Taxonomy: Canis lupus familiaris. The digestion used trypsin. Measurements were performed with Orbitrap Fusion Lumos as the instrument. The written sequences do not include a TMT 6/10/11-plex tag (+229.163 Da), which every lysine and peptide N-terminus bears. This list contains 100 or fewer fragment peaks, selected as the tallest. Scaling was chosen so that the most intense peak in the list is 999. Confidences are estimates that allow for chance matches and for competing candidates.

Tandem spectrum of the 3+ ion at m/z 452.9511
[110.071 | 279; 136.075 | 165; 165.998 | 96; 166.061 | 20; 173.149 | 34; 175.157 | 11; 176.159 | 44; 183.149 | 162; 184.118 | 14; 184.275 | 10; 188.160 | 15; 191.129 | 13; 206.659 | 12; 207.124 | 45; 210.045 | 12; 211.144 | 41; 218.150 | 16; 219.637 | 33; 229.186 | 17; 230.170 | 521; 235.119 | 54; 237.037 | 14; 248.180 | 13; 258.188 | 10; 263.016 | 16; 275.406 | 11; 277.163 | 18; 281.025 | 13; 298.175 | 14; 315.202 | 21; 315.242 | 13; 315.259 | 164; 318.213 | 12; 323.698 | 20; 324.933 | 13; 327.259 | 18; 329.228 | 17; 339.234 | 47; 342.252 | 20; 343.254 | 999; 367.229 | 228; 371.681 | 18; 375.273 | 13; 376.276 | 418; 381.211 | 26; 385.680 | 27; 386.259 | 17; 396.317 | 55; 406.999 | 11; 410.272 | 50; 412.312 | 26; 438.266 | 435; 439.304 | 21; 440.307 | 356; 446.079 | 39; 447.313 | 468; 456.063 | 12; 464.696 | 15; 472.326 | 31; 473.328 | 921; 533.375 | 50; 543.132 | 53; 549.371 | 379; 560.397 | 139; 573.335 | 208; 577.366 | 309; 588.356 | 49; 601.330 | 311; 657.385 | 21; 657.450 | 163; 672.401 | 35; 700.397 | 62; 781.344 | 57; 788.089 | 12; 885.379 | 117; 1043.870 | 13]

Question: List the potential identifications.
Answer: HAYVPIAK
How sure: very strong, 99%

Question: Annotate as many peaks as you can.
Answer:
- imm H, 110.071
- imm Y, 136.075
- b1^2, 184.118
- b2^2, 219.637
- tag ion, 230.170
- y4^2, 329.228
- a1, 339.234
- b1, 367.229
- y1, 376.276
- a2, 410.272
- b2, 438.266
- y2, 447.313
- y3, 560.397
- a3, 573.335
- b3, 601.330
- y4, 657.450
- a4, 672.401
- b4, 700.397

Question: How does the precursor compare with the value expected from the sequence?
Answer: The m/z calculates to 452.9516, so the error is -1.2 ppm.